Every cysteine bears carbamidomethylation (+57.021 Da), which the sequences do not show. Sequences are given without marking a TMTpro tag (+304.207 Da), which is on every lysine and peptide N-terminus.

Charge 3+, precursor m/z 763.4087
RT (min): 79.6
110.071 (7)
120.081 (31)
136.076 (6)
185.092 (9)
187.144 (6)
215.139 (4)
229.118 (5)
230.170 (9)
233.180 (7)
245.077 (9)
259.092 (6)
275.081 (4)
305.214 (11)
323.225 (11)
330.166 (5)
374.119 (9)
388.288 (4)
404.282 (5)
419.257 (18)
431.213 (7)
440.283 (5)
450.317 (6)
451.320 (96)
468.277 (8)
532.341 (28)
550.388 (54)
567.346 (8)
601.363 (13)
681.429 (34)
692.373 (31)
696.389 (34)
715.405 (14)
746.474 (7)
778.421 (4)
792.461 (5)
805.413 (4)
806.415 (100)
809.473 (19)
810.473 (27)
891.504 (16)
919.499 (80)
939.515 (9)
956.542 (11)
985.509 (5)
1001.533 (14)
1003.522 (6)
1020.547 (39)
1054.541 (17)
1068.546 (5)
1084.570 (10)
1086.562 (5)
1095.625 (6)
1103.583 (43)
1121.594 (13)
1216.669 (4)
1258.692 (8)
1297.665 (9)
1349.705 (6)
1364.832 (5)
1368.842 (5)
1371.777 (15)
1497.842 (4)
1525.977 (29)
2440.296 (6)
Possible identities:
1. NICNITTLDEEMVK, almost certain, 99%
Chemical formula: C85[13C]14H168N20[15N]4O32S2 | Theoretical neutral mass: 2287.2049 Da | Mass error: -0.3 ppm | Matched intensity: 67% | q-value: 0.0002 | Protein match: Sacsin (Sacs, D4A1D3) | Stretches of unproven order: none
Peak assignments:
* 187.144 = int(IT-CO)
* 215.139 = int(IT)
* 229.118 = int(LD)
* 245.077 = int(DE)
* 259.092 = int(EE)
* 275.081 = int(CN)
* 305.214 = intact tag
* 330.166 = int(TLD)
* 374.119 = int(DEE)
* 419.257 = b1
* 431.213 = int(TTLD)
* 451.320 = y1
* 532.341 = b2
* 550.388 = y2
* 681.429 = y3
* 692.373 = b3
* 778.421 = a4
* 792.461 = y4-H2O
* 806.415 = b4
* 810.473 = y4
* 891.504 = a5
* 919.499 = b5
* 939.515 = y5
* 1003.522 = b6-NH3
* 1020.547 = b6
* 1054.541 = y6
* 1103.583 = b7-H2O
* 1121.594 = b7
* 1216.669 = b8-H2O
* 1349.705 = b9

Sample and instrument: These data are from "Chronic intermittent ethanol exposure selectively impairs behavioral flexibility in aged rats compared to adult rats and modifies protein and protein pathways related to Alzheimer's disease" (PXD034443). The sample was taken from Rattus norvegicus. Recorded for this sample: material: hippocampus; time: aged (70 weeks old at start); tmt mix: ethanol gavage and water gavage rats; fraction: 23. Protein cleavage by trypsin. Data were collected on Q Exactive HF.